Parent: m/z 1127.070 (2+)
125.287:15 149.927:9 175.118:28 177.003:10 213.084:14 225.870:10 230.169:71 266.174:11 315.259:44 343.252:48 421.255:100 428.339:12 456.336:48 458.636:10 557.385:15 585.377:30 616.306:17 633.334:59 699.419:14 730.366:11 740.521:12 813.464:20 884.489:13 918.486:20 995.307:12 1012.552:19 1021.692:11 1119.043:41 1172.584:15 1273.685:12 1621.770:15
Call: [+229.1629]-LLENNAQC[+57.0215]YWVPDFVR - 99%
Share of listed intensity explained: 77%
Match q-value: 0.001
Measured neutral mass: 2252.125 Da
Peak assignments: 175.12 is y1; 213.08 is int. PD; 230.17 is intact tag; 315.26 is a1; 343.25 is b1; 421.26 is y3; 428.34 is a2; 456.34 is b2; 557.39 is a3; 585.38 is b3; 616.31 is y5-17; 633.33 is y5; 699.42 is b4; 813.46 is b5; 884.49 is b6; 918.49 is y7; 1012.55 is b7; 1172.58 is b8

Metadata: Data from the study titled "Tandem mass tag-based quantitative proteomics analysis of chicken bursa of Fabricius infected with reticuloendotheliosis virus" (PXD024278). The analysed material came from Gallus gallus. The sample: strain: specific-pathogen-free chicken; material: bursa of Fabricius; fraction: 8. Digestion protease: trypsin. Recorded with HCD fragmentation (instrument: Q Exactive Plus).